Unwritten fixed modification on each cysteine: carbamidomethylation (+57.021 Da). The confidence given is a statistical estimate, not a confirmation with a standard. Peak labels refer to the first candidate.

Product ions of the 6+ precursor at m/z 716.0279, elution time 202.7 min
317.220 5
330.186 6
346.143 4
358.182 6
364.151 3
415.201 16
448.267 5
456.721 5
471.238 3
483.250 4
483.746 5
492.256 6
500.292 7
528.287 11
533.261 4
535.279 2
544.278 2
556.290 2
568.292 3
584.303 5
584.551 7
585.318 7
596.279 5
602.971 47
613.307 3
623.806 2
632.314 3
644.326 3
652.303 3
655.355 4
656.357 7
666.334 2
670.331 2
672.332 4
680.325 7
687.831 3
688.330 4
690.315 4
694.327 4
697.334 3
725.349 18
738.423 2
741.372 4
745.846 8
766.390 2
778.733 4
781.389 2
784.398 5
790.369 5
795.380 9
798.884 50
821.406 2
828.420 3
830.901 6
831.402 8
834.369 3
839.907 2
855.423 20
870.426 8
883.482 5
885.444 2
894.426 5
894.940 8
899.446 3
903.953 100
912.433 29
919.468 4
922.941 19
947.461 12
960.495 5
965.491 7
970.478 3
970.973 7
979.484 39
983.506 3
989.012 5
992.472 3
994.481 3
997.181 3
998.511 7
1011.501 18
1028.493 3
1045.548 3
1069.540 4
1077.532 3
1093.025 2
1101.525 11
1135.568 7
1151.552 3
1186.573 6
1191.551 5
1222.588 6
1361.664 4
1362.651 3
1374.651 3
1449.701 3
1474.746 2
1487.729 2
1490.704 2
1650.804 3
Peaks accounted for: 317.220 y(3), 346.143 int YEA-18, 358.182 int IPM[+15.9949], 364.151 int YEA, 415.201 int GIPM[+15.9949], 456.721 b(10)^2+, 471.238 int IYHG, 528.287 int PM[+15.9949]IGI, 544.278 int PLFGE, 556.290 b(5), 568.292 y(10)^2+, 585.318 y(5), 602.971 y(16)^3+, 613.307 b(6), 623.806 y(11)-17^2+, 632.314 y(11)^2+, 652.303 b(13)^2+, 656.357 y(6), 670.331 b(7), 672.332 int PLFGEQ, 687.831 b(14)^2+, 688.330 y(12)-17^2+, 725.349 y(13)^2+, 741.372 b(8), 778.733 y(21)^3+, 790.369 y(14)-17^2+, 798.884 y(14)^2+, 855.423 b(9), 883.482 y(8), 894.426 b(17)^2+, 894.940 y(16)-18^2+, 903.953 y(16)^2+, 912.433 b(10), 922.941 b(18)^2+, 960.495 y(17)^2+, 970.478 b(19)-18^2+, 970.973 b(19)-17^2+, 979.484 b(19)^2+, 983.506 a(11), 989.012 y(18)^2+, 994.481 b(11)-17, 998.511 y(9), 1011.501 b(11), 1045.548 y(19)^2+, 1093.025 b(21)-17^2+, 1101.525 b(21)^2+, 1135.568 y(10), 1186.573 b(23)^2+, 1374.651 b(14), 1449.701 y(13), 1487.729 b(15), 1650.804 b(16)
What it could be: {"AFVTHGGANGVYEAIYHGIPM[+15.9949]IGIPLFGEQHDNIAHMVAK": "99%"}
Chemical formula: C195H292N52O54S2; Calculated mass: 4290.1143 Da; Neutral mass: 4290.124 Da; Residues the ladder does not order: A1-H5, Y12-E13, P20-M21, P25-L26, G28-E29, N33-I34, H36-M37, V38-K40

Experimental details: The sample originates from Mus musculus. The study asks how the mRNA-binding protein CLUH organises mitochondrial metabolism in liver cells in response to nutrients. Label-free proteomics compared primary hepatocytes from liver-specific Cluh knockout mice and wild-type littermates, under basal glucose-rich medium and after 2 h of HBSS starvation. Digest: trypsin. Peptides were fragmented with HCD and the spectra were recorded on Q Exactive.